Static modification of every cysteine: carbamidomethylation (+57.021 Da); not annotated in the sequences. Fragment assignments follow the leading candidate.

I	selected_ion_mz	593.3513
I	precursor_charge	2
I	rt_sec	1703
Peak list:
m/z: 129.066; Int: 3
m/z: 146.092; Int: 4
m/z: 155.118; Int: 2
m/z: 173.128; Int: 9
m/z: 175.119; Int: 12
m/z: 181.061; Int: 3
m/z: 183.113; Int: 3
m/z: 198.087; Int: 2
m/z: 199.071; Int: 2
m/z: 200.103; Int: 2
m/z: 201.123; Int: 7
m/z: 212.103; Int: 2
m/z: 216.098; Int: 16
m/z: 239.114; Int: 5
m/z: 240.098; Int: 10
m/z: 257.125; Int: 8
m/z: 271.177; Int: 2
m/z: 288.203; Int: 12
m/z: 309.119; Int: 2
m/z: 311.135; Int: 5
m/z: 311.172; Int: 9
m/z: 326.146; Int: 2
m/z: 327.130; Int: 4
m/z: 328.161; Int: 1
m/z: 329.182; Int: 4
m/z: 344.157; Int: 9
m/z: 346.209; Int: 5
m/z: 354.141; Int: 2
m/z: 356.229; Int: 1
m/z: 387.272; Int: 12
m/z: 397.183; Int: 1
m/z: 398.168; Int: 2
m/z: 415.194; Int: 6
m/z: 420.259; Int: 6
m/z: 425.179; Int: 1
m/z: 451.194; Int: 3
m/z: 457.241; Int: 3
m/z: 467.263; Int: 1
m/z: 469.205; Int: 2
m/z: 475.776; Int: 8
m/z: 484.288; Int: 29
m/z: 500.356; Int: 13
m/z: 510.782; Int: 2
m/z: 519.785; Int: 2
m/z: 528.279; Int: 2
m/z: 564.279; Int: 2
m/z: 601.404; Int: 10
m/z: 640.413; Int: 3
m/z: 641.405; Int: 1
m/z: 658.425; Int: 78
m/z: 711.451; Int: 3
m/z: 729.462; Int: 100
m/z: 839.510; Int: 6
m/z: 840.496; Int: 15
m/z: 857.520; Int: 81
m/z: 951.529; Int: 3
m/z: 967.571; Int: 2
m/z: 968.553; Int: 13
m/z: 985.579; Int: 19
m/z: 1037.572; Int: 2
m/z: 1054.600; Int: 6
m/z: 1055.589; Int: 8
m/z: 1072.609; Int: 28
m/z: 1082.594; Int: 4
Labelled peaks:
m/z 175.119: y1
m/z 288.203: y2
m/z 387.272: y3
m/z 500.356: y4
m/z 601.404: y5
m/z 658.425: y6
m/z 729.462: y7
m/z 857.520: y8
m/z 985.579: y9
m/z 1072.609: y10
m/z 201.123: b2
m/z 329.182: b3
m/z 457.241: b4
m/z 528.279: b5
m/z 271.177: y2-NH3
m/z 640.413: y6-H2O
m/z 641.405: y6-NH3
m/z 711.451: y7-H2O
m/z 356.229: y7-H2O 2+
m/z 839.510: y8-H2O
m/z 840.496: y8-NH3
m/z 420.259: y8-H2O 2+
m/z 967.571: y9-H2O
m/z 968.553: y9-NH3
m/z 484.288: y9-H2O 2+
m/z 1054.600: y10-H2O
m/z 1055.589: y10-NH3
m/z 183.113: b2-H2O
m/z 311.172: b3-H2O
m/z 173.128: a2
m/z 129.066: int(AG)
m/z 198.087: int(SQ-H2O)
m/z 200.103: int(QA)
m/z 216.098: int(SQ)
m/z 257.125: int(QQ)
m/z 326.146: int(SQQ-H2O)
m/z 328.161: int(QQA)
m/z 344.157: int(SQQ)
m/z 415.194: int(SQQA)
Candidates, best first:
- ISQQAGTLVLR, probability 99%
PTMs: none
Calculated mass: 1184.6877 Da
Intensity explained: 87%
Cleavages seen: 10 of 10
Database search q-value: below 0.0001
From protein: VWFA domain-containing protein (Fjoh_2058, A5FI82)
Species: Flavobacterium johnsoniae
Order not fixed by the main ion series: none

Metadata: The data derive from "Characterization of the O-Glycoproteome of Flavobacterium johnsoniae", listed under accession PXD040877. Organism of origin: Flavobacterium johnsoniae UW101. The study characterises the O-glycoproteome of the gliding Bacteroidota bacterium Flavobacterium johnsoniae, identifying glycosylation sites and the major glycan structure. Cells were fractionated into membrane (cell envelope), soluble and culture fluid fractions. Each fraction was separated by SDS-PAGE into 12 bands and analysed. Digest: trypsin. Source instrument: Orbitrap Fusion Lumos.